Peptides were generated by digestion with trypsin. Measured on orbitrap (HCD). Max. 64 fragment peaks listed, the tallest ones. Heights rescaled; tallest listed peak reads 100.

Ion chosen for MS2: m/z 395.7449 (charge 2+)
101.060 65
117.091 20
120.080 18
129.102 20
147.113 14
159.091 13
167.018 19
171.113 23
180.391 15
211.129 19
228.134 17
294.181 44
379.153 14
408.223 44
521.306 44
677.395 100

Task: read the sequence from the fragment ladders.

Precursor at m/z 395.7449 and 2+, hence neutral mass 789.475 Da.

With water plus a proton (19.018) as the starting point, the y ladder from the C-terminus reads:
y1 147.113: +128.095 = K
y2 294.181: +147.068 = F
y3 408.223: +114.042 = N
y4 521.306: +113.083 = L/I
y 677.395: +156.089 = possibly R, or G + V (order not shown)
Interval from the last y ion to the full peptide (MH+): 113.09 = L/I

What the steps support is L[156.089]LNFK; they leave the rest open. L stands for leucine or isoleucine, which have the same mass.

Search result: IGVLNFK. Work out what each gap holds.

Gap 156.089 -> GV (156.090)
Total: 789.475 Da calculated, 789.475 Da from the precursor.

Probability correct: 99%
Explained peaks:
147.11  y1
294.18  y2
408.22  y3
521.31  y4
677.40  y6
171.11  b2
129.10  y1-H2O
228.13  int. LN
120.08  Imm-F